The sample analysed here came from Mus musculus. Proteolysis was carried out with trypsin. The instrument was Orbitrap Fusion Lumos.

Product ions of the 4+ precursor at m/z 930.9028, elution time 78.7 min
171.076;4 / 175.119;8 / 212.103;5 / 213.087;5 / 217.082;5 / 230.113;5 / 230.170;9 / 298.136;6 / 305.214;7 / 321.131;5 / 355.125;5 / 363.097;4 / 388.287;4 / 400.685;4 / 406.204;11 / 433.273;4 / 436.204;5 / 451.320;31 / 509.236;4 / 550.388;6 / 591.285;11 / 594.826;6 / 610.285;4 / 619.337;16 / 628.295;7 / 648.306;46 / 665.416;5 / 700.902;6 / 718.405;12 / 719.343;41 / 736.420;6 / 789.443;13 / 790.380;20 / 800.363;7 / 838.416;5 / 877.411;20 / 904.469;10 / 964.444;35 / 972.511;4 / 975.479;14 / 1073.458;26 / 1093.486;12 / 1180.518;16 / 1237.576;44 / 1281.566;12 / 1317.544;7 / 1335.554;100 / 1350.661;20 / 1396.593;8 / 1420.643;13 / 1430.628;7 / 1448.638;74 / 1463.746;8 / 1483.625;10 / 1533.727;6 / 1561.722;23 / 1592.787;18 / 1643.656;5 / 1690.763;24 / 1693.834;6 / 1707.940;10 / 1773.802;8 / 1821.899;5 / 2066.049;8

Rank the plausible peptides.
[+304.2071]-RGS[+79.9663]DASDFDLLETQSAC[+57.0215]SDTSESSAAGGQGSSR
Confidence: near certain, 98%

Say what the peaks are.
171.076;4 unassigned / 175.119;8 y(1) / 212.103;5 internal TQ-H2O / 213.087;5 unassigned / 217.082;5 internal DT / 230.113;5 internal TQ / 230.170;9 unassigned / 298.136;6 unassigned / 305.214;7 tag ion / 321.131;5 unassigned / 355.125;5 unassigned / 363.097;4 internal C[+57.0215]SD / 388.287;4 unassigned / 400.685;4 b(4)++ / 406.204;11 y(4) / 433.273;4 unassigned / 436.204;5 b(5)++ / 451.320;31 unassigned / 509.236;4 unassigned / 550.388;6 unassigned / 591.285;11 y(6) / 594.826;6 unassigned / 610.285;4 unassigned / 619.337;16 unassigned / 628.295;7 unassigned / 648.306;46 y(7) / 665.416;5 unassigned / 700.902;6 unassigned / 718.405;12 unassigned / 719.343;41 y(8) / 736.420;6 unassigned / 789.443;13 unassigned / 790.380;20 y(9) / 800.363;7 b(4) / 838.416;5 unassigned / 877.411;20 y(10) / 904.469;10 unassigned / 964.444;35 y(11) / 972.511;4 unassigned / 975.479;14 b(7)-H3PO4 / 1073.458;26 b(7) / 1093.486;12 y(12) / 1180.518;16 y(13) / 1237.576;44 b(9)-H3PO4 / 1281.566;12 y(14) / 1317.544;7 b(9)-H2O / 1335.554;100 b(9) / 1350.661;20 b(10)-H3PO4 / 1396.593;8 y(15) / 1420.643;13 a(10) / 1430.628;7 b(10)-H2O / 1448.638;74 b(10) / 1463.746;8 b(11)-H3PO4 / 1483.625;10 y(16) / 1533.727;6 a(11) / 1561.722;23 b(11) / 1592.787;18 b(12)-H3PO4 / 1643.656;5 y(17) / 1690.763;24 b(12) / 1693.834;6 b(13)-H3PO4 / 1707.940;10 unassigned / 1773.802;8 b(13)-H2O / 1821.899;5 b(14)-H3PO4 / 2066.049;8 unassigned

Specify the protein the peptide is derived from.
Microtubule-actin cross-linking factor 1, isoforms 6/7 (Macf1, Q69ZZ9), residues 3245 to 3277.

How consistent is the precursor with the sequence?
The m/z should be 930.9026 in theory, so the error is +0.2 ppm.